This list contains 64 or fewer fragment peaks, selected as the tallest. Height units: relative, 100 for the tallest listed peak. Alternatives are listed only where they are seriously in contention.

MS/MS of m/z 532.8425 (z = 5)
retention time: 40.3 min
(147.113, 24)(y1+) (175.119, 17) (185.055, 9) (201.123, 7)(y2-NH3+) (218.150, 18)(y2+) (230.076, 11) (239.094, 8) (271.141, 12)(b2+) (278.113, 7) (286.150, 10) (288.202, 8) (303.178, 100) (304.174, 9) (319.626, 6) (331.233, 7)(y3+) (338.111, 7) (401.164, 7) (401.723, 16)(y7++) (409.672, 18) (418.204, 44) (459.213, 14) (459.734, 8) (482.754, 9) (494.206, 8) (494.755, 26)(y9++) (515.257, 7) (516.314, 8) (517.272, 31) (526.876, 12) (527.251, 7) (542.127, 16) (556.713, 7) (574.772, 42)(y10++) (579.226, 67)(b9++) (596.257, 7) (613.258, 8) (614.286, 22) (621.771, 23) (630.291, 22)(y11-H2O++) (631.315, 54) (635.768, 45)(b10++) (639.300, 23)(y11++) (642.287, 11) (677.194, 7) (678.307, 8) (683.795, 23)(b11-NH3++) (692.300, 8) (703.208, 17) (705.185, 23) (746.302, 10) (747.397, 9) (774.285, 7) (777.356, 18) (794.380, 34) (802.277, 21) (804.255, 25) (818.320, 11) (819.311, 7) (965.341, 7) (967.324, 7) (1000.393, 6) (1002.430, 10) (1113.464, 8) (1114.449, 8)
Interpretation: (cam)-VNKEC(cam)C(cam)HGDLLEC(cam)ADDRAELAK (30%)

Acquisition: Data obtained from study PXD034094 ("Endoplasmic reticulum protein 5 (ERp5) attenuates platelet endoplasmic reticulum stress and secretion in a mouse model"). The sample was sourced from Mus musculus. The digesting enzyme was trypsin. MS2 spectra: HCD, acquired on Q Exactive HF.